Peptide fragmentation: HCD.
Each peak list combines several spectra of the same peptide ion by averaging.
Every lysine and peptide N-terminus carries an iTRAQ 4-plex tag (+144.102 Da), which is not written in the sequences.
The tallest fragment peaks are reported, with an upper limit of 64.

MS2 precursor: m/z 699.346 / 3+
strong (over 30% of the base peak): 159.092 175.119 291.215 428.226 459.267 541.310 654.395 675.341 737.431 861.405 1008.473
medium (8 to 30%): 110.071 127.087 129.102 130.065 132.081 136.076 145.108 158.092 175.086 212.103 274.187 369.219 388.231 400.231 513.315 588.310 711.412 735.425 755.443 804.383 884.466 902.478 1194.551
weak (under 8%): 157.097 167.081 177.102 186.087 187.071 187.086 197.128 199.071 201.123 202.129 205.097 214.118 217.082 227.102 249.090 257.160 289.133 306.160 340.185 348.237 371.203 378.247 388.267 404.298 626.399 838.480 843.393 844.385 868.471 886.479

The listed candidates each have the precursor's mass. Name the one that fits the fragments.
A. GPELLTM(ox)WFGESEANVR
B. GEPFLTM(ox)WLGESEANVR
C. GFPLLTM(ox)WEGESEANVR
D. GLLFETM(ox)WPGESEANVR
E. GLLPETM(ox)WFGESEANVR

Candidate A. Matched fragment ions of the b and y series: 16 for A, 10 for B, 9 for C, 9 for D and 14 for E.

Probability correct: 90%
Next best: GPELLTMW(ox)FGESEANVR, 10%
Identified fragments (top candidate):
159.092  Imm-W
861.405  y8
541.310  b4
737.431  b6-H2O
428.226  b3
654.395  b5
175.119  y1
675.341  y6
459.267  y4
1008.473  y9
755.443  b6
513.315  a4
145.108  tag ion
804.383  y7
588.310  y5
902.478  b7
884.466  b7-H2O
1194.551  y10
400.231  a3
388.231  y3
274.187  y2
158.092  y1-NH3
371.203  y3-NH3
217.082  internal-ES
626.399  a5
205.097  internal-FG
257.160  y2-NH3
227.102  internal-PE
843.393  y8-H2O
214.118  internal-NV
186.087  internal-AN
199.071  internal-ES-H2O
187.071  internal-GE
202.129  b1
838.480  b7-CH4SO
340.185  internal-PEL
844.385  y8-NH3
249.090  internal-TM(ox)
177.102  internal-FG-CO